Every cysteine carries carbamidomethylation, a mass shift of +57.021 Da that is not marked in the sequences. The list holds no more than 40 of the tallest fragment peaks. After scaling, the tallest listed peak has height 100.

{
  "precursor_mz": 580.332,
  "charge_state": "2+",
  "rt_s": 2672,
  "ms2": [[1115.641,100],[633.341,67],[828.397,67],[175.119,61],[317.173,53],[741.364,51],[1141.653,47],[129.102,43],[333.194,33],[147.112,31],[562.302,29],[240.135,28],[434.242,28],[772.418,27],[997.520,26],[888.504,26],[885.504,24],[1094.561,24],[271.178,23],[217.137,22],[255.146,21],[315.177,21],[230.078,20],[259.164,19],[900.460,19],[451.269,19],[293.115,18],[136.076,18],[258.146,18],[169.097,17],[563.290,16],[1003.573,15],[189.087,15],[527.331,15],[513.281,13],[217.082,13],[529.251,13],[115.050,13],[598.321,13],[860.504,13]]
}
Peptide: GTVLRPYTPR
Match confidence: highly likely
Mods: none; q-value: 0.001; Measured neutral mass: 1158.649 Da
Ion assignments: 175.119 -> y1 | 633.341 -> y5 | 317.173 -> y5++ | 258.146 -> b3 | 527.331 -> b5 | 888.504 -> b8 | 255.146 -> y2-NH3 | 772.418 -> y6-NH3 | 885.504 -> y7-NH3 | 240.135 -> b3-H2O | 860.504 -> a8 | 136.076 -> imm Y
Likely interfering peptide: GGDTSGSYTWK (2+, m/z 579.76): 115.050 -> b2 | 147.112 -> y1 | 230.078 -> b3 | 333.194 -> y2 | 434.242 -> y3 | 741.364 -> y6 | 828.397 -> y7

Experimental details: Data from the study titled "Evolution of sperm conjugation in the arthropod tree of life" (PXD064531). Experimental condition: organism: Cuerna striata; material: spermatostyles (pooled from several males); extract: SDS-PAGE gel slice, in-gel tryptic digest; fraction: gel slice 2. Digest: trypsin. MS/MS acquired on Orbitrap Fusion Lumos.